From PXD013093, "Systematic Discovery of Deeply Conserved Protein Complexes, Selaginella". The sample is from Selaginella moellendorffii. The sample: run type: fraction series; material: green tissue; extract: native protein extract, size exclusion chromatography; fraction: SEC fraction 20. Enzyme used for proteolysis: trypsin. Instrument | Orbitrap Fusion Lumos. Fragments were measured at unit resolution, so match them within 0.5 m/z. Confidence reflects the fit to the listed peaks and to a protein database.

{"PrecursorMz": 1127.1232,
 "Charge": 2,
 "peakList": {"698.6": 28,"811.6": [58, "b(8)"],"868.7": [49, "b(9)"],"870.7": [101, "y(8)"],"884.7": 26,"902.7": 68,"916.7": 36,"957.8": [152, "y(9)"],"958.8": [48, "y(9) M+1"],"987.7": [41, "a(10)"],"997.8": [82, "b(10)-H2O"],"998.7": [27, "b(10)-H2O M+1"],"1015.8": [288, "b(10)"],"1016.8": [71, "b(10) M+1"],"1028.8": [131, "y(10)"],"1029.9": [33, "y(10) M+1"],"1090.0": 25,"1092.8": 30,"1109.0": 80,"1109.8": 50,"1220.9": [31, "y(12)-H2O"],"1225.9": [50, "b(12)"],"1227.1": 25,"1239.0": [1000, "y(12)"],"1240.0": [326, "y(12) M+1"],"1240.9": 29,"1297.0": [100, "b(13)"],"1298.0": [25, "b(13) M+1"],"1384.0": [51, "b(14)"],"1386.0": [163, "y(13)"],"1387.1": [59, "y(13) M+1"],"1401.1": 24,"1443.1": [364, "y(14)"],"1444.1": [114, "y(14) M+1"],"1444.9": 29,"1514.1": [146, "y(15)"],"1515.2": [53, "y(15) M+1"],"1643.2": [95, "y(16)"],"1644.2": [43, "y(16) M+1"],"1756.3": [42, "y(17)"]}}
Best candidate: LGVDIIEAGFPIASPDDLLAVK
Certainty: 90%
Other candidates: none found
Mods: none; Calculated monoisotopic mass: 2252.2304 Da; Share of listed intensity explained: 89%; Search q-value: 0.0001; Residues the ladder does not order: L1-I5, P11-I12, P15-K22